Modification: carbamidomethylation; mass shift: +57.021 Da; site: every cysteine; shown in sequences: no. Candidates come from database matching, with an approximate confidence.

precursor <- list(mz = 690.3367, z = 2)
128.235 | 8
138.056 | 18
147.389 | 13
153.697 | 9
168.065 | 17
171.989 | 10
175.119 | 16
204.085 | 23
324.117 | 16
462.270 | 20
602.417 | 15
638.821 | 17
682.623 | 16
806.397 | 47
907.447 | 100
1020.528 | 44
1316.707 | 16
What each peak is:
- 175.119: y_1
- 462.270: y_4
- 806.397: y_7
- 907.447: y_8
- 1020.528: y_9
Peptide matches: {"ETELTNTESISR": 0.90}
Theoretical neutral mass: 1378.6576 Da; Precursor mass error: +0.9 ppm; Bonds covered: 5 of 11; Source protein: Nesprin-1-like isoform X1 (LOC113497210, A0A7E5VVT2); Organism: Trichoplusia ni; Measured neutral mass: 1378.659 Da; Stretches of unproven order: E1-E3, N6-E8, S9-S11

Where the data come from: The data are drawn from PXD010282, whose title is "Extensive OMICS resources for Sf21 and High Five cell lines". The study's record names Spodoptera frugiperda and Trichoplusia ni. Sample details: strain: High Five; material: cells; extract: tryptic peptides, high pH reversed-phase prefractionated; method: MaxQuant Andromeda peak list, HCD FTMS. The digesting enzyme was trypsin. Charge deconvolution was applied to those fragments whose charge was readable.